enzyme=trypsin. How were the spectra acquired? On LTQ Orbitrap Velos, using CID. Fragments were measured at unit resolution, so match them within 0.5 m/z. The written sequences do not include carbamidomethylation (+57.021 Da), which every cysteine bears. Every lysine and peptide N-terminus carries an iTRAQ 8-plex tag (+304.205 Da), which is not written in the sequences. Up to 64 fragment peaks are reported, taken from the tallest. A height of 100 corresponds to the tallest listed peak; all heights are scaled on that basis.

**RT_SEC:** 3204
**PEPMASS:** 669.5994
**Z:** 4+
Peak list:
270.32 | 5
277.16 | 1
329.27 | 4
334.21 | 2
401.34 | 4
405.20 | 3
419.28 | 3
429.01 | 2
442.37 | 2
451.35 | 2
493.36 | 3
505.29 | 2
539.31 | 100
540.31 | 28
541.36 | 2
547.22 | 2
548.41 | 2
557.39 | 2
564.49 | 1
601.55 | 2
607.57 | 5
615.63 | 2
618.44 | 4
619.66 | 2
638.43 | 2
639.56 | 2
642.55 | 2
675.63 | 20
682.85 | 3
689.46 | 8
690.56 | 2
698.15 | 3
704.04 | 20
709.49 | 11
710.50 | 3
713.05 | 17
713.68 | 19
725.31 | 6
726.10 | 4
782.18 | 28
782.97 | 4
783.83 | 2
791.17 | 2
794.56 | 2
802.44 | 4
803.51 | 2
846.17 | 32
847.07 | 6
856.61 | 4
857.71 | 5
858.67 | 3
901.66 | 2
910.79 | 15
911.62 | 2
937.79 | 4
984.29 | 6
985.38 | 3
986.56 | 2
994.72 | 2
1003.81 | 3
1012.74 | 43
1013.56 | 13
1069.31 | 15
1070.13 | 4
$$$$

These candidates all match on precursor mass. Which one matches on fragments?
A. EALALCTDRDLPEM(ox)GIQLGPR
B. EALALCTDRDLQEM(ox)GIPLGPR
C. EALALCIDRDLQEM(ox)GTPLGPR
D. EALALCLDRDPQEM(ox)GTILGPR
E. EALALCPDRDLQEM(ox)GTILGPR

B: EALALCTDRDLQEM(ox)GIPLGPR. For the b and y ions, the match counts are 11 for A, 23 for B, 12 for C, 10 for D and 11 for E.

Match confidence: 0.99
Peak assignments:
y5++	270.32
y3+	329.27
y9++	493.36
y5+	539.31
y5+ isotope	540.31
y10++	557.39
b3+	618.44
b4+	689.46
b4+ isotope	690.56
y7+	709.49
y7+ isotope	710.50
b11++	782.18
b12++	846.17
y8+	856.61
y15++	857.71
b13++	910.79
b15++	1012.74
b16++	1069.31